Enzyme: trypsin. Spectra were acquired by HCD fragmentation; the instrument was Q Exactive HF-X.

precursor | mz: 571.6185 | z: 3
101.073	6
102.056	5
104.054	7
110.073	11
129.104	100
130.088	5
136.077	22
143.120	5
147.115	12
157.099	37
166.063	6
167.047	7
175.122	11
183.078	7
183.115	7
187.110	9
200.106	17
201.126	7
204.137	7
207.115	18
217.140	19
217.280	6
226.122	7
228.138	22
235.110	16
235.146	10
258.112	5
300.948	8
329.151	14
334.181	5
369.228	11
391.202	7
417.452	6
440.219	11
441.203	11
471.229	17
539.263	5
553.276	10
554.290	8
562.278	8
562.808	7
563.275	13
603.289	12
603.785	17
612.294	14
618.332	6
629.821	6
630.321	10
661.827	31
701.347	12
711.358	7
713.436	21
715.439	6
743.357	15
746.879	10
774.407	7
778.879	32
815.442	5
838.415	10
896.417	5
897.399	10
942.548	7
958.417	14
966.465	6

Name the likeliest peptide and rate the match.
GVAYVQEQHANM(ox)PPR
Reliability: confident, 99%

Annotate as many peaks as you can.
imm(Q): 101.073
imm(E): 102.056
imm(M): 104.054
imm(H): 110.073
a2+: 129.104
imm(Y): 136.077
b2+: 157.099
y1+: 175.122
internal AY-CO: 207.115
b3+: 228.138
internal AY: 235.110
internal QE: 258.112
internal VAY: 334.181
y3+: 369.228
b4+: 391.202
y9-H2O++: 539.263
y10-H2O++: 603.289
y10-NH3++: 603.785
y10++: 612.294
b6+: 618.332
y5+: 630.321
y11++: 661.827
y6+: 701.347
y12-CH4SO++: 711.358
y12++: 743.357
y13-CH4SO++: 746.879
y7-CH4SO+: 774.407
y13++: 778.879
y7+: 838.415
y8+: 966.465

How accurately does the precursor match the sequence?
Theoretical m/z 571.6106; mass error +13.8 ppm.

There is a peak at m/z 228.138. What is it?
Ion b3+ is the peak at m/z 228.138: the first 3 residues (GVA), charge 1+.

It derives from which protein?
Cell division protein FtsK (KII88_07375, A0AB35G0E8, Leuconostoc gelidum), residues 196 to 210; it is shared, with other genes numbering 2.

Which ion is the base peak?
At m/z 129.104: a2+, corresponding to the first 2 residues (GV), charge 1+, minus CO.